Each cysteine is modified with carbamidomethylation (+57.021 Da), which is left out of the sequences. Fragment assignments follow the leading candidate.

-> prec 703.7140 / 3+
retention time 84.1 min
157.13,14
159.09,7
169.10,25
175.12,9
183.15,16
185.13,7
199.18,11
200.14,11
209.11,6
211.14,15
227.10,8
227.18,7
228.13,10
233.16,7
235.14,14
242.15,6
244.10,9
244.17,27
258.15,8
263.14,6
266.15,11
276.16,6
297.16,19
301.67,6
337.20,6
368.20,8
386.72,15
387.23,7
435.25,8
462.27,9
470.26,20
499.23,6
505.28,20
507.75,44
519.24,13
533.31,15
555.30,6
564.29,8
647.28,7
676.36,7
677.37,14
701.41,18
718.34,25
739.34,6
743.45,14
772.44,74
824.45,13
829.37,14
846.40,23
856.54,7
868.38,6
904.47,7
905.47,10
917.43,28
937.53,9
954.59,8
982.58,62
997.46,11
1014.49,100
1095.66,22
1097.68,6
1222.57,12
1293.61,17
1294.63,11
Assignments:
ion	m/z
y_2 +EK	276.16
y_4 +NE	519.24
y_6 +AQ	718.34
y_7 +Q	846.40
y_8 +A	917.43
y_9 +P	1014.49
y_9^2	507.75
y_10^2 +I	564.29
b_2 +AP	169.10
b_6	505.28
b_9 +PVA	772.44
b_11 +PI	982.58
b_12 +I	1095.66
y_2-18	258.15
y_7-17	829.37
y_9-17	997.46
y_9-17^2	499.23
int PI-28	183.15
int II-28	199.18
int PI	211.14
int II	227.18
int NE	244.10
int PAP	266.15
int PAQ	297.16
int PAQA	368.20
int PPAPV	462.27
int PPAPVA	533.31
Likeliest peptide: APAPPAPVAPIIPAQAQNEEK [0.99]
Modifications: none | Elemental formula: C95H153N25O29 | Error: -3.0 ppm | Intensity explained: 62% | Measured neutral mass: 2108.120 Da | Order taken from the database: A1-P2, A3-A6, P7-A9, P10-I11, A16-Q17, N18-E19, E20-K21

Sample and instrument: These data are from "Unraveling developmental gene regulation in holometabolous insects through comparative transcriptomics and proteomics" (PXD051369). The sample comes from Bombyx mori. Sample conditions: material: whole animal; time: pupa, day 3 post-pupation; stage: pupa. The enzyme used for digestion was trypsin. Setup: Orbitrap Exploris 480, HCD.